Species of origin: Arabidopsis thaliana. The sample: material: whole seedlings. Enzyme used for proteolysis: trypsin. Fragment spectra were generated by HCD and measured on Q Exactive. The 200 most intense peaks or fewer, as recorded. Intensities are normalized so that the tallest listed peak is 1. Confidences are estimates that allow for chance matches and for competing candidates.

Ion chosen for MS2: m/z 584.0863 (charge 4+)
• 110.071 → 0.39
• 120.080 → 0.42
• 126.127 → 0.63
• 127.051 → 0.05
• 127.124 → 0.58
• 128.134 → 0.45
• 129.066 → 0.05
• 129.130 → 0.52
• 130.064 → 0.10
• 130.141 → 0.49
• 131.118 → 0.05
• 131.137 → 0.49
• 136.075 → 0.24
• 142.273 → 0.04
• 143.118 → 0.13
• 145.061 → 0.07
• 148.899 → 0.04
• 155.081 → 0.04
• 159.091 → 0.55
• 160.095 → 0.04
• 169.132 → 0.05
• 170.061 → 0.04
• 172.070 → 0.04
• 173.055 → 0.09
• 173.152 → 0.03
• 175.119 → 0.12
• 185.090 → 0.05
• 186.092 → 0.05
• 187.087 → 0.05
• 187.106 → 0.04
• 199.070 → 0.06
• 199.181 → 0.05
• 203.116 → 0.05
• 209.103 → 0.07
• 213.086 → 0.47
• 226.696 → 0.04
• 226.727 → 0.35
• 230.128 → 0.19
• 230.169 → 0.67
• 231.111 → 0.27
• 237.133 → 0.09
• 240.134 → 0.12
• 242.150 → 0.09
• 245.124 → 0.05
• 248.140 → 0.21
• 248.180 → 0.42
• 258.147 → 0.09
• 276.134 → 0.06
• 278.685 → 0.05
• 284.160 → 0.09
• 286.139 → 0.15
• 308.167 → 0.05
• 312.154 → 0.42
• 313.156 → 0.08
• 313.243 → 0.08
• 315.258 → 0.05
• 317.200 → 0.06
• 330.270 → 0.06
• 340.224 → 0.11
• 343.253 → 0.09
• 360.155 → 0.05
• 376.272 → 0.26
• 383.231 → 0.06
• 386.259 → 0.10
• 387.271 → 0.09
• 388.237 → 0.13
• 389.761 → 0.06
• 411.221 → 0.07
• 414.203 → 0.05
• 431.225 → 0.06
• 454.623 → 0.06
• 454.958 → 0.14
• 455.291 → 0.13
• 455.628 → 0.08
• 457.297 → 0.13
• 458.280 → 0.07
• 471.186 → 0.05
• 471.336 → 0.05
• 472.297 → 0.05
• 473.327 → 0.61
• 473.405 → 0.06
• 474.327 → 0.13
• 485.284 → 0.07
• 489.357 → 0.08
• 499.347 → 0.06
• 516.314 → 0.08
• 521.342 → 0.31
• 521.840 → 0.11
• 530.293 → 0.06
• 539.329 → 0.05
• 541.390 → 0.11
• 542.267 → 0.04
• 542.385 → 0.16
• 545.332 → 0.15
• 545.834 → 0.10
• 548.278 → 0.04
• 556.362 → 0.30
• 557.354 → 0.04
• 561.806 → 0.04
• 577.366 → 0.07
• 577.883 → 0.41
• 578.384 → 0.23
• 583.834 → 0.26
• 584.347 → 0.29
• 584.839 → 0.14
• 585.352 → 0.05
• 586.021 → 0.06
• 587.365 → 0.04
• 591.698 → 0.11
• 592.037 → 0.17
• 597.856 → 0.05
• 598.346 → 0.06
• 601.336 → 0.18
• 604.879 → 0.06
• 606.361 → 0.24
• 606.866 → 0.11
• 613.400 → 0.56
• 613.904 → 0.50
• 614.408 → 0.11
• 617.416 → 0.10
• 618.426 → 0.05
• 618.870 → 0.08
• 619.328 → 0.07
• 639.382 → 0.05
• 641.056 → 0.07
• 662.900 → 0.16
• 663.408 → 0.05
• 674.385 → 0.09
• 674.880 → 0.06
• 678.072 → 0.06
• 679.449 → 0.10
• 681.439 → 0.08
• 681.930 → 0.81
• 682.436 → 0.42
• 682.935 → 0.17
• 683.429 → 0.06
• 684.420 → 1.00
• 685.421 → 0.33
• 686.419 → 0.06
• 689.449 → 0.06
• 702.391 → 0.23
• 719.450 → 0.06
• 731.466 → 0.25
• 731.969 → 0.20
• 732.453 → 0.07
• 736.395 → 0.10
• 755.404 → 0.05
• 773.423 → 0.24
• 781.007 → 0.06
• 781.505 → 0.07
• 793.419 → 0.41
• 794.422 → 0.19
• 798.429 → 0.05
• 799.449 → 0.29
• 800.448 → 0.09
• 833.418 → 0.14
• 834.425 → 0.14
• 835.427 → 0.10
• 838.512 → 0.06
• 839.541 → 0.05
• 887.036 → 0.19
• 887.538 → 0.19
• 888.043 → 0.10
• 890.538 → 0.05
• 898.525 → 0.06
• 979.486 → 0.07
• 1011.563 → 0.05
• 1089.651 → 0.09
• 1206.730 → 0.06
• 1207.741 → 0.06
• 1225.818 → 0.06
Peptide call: DGIQFPDVVHALK[TMT6plex]PNPK[TMT6plex]
Chance of being right: 0.99
Elemental formula: C102[13C]8H175N25[15N]2O28; Theoretical neutral mass: 2332.3309 Da; Explained intensity: 52%; Backbone bonds with an ion: 14 of 16; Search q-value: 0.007; Order not shown by the fragments: D1-G2, Q4-F5
Assigned peaks:
imm H	110.071
imm F	120.080
reporter	126.127
reporter	127.124
reporter	128.134
reporter	129.130
reporter	130.141
reporter	131.137
a2	145.061
b2	173.055
cleaved tag	230.169
a3	258.147
b3	286.139
int(VHA)	308.167
int(PDV)	312.154
int(PDV) M+1	313.156
int(FPD)	360.155
y1	376.272
int(PDVV)	411.221
y8(3+)	454.958
y8(3+) M+1	455.291
y8(3+) M+2	455.628
y2	473.327
y2 M+1	474.327
y5(2+)	521.342
y5(2+) M+1	521.840
int(ALK[TMT6plex])	542.385
int(PDVVH)	548.278
y6(2+)	577.883
y6(2+) M+1	578.384
y3	587.365
y12(3+)	591.698
y12(3+) M+1	592.037
y7(2+)	613.400
y7(2+) M+1	613.904
y7(2+) M+2	614.408
int(HALK[TMT6plex])	679.449
y8(2+)	681.930
int(LK[TMT6plex]PN)	682.436
int(LK[TMT6plex]PN) M+1	683.429
y4	684.420
y4 M+1	685.421
y4 M+2	686.419
y9(2+)	731.466
y9(2+) M+1	731.969
y10(2+)	781.007
y10(2+) M+1	781.505
y11(2+)	838.512
y12(2+)	887.036
y12(2+) M+1	887.538
y12(2+) M+2	888.043